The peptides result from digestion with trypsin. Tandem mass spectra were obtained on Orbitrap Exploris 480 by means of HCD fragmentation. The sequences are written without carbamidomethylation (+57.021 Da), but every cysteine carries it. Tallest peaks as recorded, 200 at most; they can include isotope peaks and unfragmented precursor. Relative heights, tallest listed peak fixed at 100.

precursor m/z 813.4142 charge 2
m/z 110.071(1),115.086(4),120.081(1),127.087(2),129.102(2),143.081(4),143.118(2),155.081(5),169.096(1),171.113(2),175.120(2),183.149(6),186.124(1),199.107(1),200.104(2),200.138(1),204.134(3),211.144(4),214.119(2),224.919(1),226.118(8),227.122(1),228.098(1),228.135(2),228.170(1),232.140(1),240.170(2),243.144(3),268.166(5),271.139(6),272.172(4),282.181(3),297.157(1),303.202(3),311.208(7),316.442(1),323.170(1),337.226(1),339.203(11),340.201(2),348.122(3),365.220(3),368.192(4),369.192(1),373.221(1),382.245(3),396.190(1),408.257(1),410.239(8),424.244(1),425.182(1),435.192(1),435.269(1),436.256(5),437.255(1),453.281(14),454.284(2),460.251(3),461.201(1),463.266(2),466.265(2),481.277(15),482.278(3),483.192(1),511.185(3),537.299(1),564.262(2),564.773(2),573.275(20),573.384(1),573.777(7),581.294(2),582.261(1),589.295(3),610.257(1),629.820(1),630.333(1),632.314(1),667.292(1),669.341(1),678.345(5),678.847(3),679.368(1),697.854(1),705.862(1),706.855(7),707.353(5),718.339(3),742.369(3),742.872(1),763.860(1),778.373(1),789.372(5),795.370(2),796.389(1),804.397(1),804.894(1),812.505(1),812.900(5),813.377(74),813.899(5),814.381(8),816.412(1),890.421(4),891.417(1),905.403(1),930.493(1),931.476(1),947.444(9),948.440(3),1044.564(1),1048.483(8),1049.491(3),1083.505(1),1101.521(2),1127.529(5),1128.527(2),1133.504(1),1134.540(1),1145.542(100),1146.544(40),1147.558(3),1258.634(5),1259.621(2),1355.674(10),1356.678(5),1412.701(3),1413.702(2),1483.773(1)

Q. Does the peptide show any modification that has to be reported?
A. No reportable modification.

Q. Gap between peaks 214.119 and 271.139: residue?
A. That is a gap of 57.020, so it matches glycine (G) (residue mass 57.021).

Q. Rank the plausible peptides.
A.
- AAAGPLPTGTAEESTPR [0.99]

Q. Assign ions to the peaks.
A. 115.09 = a2 | 127.09 = internal GP-CO | 143.08 = b2 | 155.08 = internal GP | 171.11 = internal PT-CO | 175.12 = y1 | 183.15 = internal PL-CO | 186.12 = a3 | 199.11 = internal PT | 200.10 = internal AAG | 211.14 = internal PL | 214.12 = b3 | 226.12 = internal AGP | 227.12 = internal AGP isotope | 243.14 = a4 | 268.17 = internal GPL | 271.14 = b4 | 272.17 = y2 | 297.16 = internal AAGP | 339.20 = internal AGPL | 365.22 = internal GPLP | 368.19 = b5 | 373.22 = y3 | 453.28 = a6 | 454.28 = a6 isotope | 460.25 = y4 | 463.27 = b6-H2O | 466.27 = internal PLPTG | 481.28 = b6 | 482.28 = b6 isotope | 564.26 = y11-H2O^2+ | 573.28 = y11^2+ | 573.78 = y11^2+ isotope | 589.30 = y5 | 629.82 = y12^2+ | 669.34 = y13-H2O^2+ | 678.35 = y13^2+ | 678.85 = y13^2+ isotope | 679.37 = b8 | 697.85 = y14-H2O^2+ | 706.86 = y14^2+ | 707.35 = y14^2+ isotope | 718.34 = y6 | 742.37 = y15^2+ | 742.87 = y15^2+ isotope | 789.37 = y7 | 804.40 = prec-H2O^2+ | 804.89 = prec-H2O^2+ isotope | 890.42 = y8 | 891.42 = y8 isotope | 947.44 = y9 | 948.44 = y9 isotope | 1048.48 = y10 | 1049.49 = y10 isotope | 1127.53 = y11-H2O | 1128.53 = y11-H2O isotope | 1145.54 = y11 | 1146.54 = y11 isotope | 1258.63 = y12 | 1355.67 = y13 | 1356.68 = y13 isotope | 1412.70 = y14 | 1413.70 = y14 isotope